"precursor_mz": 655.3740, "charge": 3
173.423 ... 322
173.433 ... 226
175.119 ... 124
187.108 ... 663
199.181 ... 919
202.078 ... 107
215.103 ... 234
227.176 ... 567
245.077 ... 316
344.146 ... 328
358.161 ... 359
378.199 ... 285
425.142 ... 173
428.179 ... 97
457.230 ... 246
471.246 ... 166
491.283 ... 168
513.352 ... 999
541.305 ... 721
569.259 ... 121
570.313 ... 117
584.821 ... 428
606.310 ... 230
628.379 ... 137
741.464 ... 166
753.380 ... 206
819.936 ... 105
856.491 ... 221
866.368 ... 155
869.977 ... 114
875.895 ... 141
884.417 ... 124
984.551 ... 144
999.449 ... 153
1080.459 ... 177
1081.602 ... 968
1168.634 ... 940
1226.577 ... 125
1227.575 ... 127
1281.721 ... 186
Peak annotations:
- 175.119: y1 +R
- 513.352: y4 +PIK
- 628.379: y5 +D
- 741.464: y6 +I
- 856.491: y7 +D
- 984.551: y8 +Q
- 1081.602: y9 +P
- 541.305: y9²⁺
- 1168.634: y10 +S
- 584.821: y10²⁺
- 1281.721: y11 +I
- 819.936: y14²⁺ +DEL
- 227.176: b2 +LL
- 570.313: b5 +VDE
- 199.181: a2
- 187.108: int(VD-CO)
- 215.103: int(VD)
- 245.077: int(DE)
- 344.146: int(VDE)
- 358.161: int(DEL)
- 428.179: int(SPQD)
- 457.230: int(LVDE)
- 471.246: int(DELI)
- 569.259: int(PQDID)
Suggested sequence: LLVDELISPQDIDPIKR
Est. probability: 99%
Modified residues: none | Calculated monoisotopic mass: 1963.0990 Da | Intensity explained: 77% | Bond coverage: 12 of 16 | Order taken from the database: D4-E5, P14-K16
Apparently also in the isolation window: NVDGDHVNLDMFDISGSK [z=3] - y4 378.199, y5 491.283, y6 606.310, y7 753.380, y8 884.417, y9 999.449, y11 1226.577

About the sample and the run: Foodcrust extracted in 6 M GuHCl, reduced/alkylated (TCEP/CAA), SP3 bead clean-up, trypsin digestion, C18 ZipTip desalting; nanoLC C18 on Orbitrap Fusion, positive mode DDA top12, HCD. Protein cleavage by trypsin. The fragmentation method was HCD, and the measurements were made on Orbitrap Fusion.